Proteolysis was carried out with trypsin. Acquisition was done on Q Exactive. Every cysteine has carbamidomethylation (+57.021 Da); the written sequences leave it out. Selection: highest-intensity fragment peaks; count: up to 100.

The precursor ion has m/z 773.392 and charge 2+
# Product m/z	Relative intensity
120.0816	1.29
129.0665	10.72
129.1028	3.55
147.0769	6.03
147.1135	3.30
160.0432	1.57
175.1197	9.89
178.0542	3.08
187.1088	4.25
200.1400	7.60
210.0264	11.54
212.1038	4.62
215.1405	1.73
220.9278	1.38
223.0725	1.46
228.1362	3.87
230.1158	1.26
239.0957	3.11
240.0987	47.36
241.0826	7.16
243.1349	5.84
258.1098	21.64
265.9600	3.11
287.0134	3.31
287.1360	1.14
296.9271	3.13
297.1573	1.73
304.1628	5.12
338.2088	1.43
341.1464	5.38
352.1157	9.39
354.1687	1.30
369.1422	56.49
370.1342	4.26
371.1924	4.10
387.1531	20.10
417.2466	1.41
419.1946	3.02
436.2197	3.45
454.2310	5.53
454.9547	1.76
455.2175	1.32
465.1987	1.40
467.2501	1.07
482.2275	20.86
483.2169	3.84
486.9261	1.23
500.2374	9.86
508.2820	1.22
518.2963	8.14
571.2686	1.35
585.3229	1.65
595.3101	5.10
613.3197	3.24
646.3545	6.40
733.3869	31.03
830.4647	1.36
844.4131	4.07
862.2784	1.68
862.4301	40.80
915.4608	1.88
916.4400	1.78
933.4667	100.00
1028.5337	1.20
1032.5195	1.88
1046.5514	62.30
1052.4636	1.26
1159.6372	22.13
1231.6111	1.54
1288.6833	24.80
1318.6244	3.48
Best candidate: EQELLAESQTLER (prob. 0.50); alternatively EQEILAESQTLER (prob. 0.50)
Neutral mass: 1544.769 Da
Annotated peaks, assuming the first:
y1 175.1197
internal TL 215.1405
a2 230.1158
b2-18 240.0987
b2-17 241.0826
internal EL 243.1349
b2 258.1098
y2-17 287.1360
y2 304.1628
b3-18 369.1422
internal QEL 371.1924
b3 387.1531
y3 417.2466
b4-18 482.2275
b4 500.2374
y4 518.2963
a5 585.3229
b5-18 595.3101
b5 613.3197
y5 646.3545
y6 733.3869
y7-18 844.4131
y7 862.4301
y8-18 915.4608
y8-17 916.4400
y8 933.4667
y9-18 1028.5337
y9 1046.5514
y10 1159.6372
y11 1288.6833